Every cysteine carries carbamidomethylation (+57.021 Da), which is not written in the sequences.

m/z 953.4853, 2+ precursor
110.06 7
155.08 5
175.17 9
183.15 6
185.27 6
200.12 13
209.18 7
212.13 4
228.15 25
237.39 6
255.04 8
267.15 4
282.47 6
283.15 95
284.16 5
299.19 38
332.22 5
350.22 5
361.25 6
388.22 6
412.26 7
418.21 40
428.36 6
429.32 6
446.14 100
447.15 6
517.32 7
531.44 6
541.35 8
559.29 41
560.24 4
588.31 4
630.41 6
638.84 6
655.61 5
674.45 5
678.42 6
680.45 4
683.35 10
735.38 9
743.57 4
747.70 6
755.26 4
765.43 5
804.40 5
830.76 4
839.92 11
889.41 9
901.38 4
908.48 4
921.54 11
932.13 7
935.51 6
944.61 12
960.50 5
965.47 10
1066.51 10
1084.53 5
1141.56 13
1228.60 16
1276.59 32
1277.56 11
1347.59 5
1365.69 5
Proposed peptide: (+26)-AGQYLAPITGNNYEAGLK, probability 90%
PTMs: an acetaldehyde adduct on the N-terminus
Theoretical neutral mass: 1904.9632 Da
Share of listed intensity explained: 63%
Cleavages seen: 11 of 17
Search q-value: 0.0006
Order not fixed by the main ion series: A1-G2, P7-I8, A15-K18
Peak assignments:
110.06 7 ?
155.08 5 b2+
175.17 9 ?
183.15 6 ?
185.27 6 ?
200.12 13 ?
209.18 7 ?
212.13 4 ?
228.15 25 ?
237.39 6 ?
255.04 8 a3+
267.15 4 ?
282.47 6 ?
283.15 95 b3+
284.16 5 ?
299.19 38 y3-H2O+
332.22 5 ?
350.22 5 ?
361.25 6 ?
388.22 6 y4+
412.26 7 ?
418.21 40 a4+
428.36 6 ?
429.32 6 b4-NH3+
446.14 100 b4+
447.15 6 b4+ isotope
517.32 7 y5+
531.44 6 a5+
541.35 8 b5-H2O+
559.29 41 b5+
560.24 4 b5+ isotope
588.31 4 ?
630.41 6 b6+
638.84 6 y12++
655.61 5 ?
674.45 5 y13++
678.42 6 ?
680.45 4 y6+
683.35 10 ?
735.38 9 ?
743.57 4 ?
747.70 6 ?
755.26 4 ?
765.43 5 ?
804.40 5 ?
830.76 4 ?
839.92 11 ?
889.41 9 ?
901.38 4 ?
908.48 4 y8+
921.54 11 ?
932.13 7 ?
935.51 6 ?
944.61 12 precursor-H2O++
960.50 5 ?
965.47 10 y9+
1066.51 10 y10+
1084.53 5 a11+
1141.56 13 ?
1228.60 16 ?
1276.59 32 y12+
1277.56 11 y12+ isotope
1347.59 5 y13+
1365.69 5 ?

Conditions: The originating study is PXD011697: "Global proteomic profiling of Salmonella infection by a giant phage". Sample details: organism: Salmonella enterica serovar Typhimurium; material: cells; medium: M9CA medium with glucose. The peptides result from digestion with trypsin. Note that the instrument was Orbitrap Fusion Lumos. Expect fragment mass errors of up to 0.5 m/z.